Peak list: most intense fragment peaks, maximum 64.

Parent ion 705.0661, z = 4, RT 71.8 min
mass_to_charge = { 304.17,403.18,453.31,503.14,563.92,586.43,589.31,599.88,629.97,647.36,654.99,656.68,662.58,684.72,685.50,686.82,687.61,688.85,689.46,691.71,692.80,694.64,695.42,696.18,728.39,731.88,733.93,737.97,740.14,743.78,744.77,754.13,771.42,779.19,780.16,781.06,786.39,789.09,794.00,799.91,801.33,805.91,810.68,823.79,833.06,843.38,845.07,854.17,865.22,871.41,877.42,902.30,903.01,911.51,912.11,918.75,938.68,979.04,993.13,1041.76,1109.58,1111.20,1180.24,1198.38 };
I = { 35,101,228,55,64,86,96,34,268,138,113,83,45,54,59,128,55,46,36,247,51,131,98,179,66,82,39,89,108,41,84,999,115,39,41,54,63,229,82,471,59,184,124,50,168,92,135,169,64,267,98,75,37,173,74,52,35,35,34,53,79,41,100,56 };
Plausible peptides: {"STDVGEEDYDSLTFSQTVDKFYDR": "secure"}
PTMs: none; Molecular formula: C122H177N29O48; Monoisotopic mass: 2816.2301 Da; Mass error: +1.8 ppm; Bond coverage: 16 of 23; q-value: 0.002; Taxon: Magallana gigas; Neutral mass: 2816.235 Da; Residues whose order the peaks leave open: S1-T2, G5-E6, E7-D8, T13-F14, Q16-T17, Y22-R24
Fragment ions: b3 at 304.17; b4 at 403.18; y3 at 453.31; y9²⁺ at 586.43; b6 at 589.31; y10²⁺ at 629.97; b12-H2O²⁺ at 647.36; b12²⁺ or y16-H2O³⁺ at 656.68; y5 at 728.39; y12²⁺ at 754.13; b14-H2O²⁺ at 771.42; y20-H2O³⁺ at 799.91; y20³⁺ at 805.91; y13²⁺ at 810.68; b15²⁺ at 823.79; y6 at 843.38; y14-H2O²⁺ at 845.07; y14²⁺ at 854.17; y22³⁺ at 877.42; y15²⁺ at 911.51; b17²⁺ at 938.68; b18-H2O²⁺ at 979.04; y16²⁺ at 993.13; b20²⁺ at 1109.58; b11 at 1198.38

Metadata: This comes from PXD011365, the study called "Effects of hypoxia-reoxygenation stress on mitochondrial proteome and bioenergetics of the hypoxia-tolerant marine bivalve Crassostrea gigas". Sample origin: Magallana gigas. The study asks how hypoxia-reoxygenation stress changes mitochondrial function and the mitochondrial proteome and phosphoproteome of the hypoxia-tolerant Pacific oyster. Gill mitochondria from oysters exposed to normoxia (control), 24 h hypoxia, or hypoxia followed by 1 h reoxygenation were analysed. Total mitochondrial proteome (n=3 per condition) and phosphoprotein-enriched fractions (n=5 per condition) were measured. Sample details: material: gill mitochondria. Protease: trypsin. The method of fragmentation was CID. Fragment masses are of low resolution, good to about 0.5 m/z.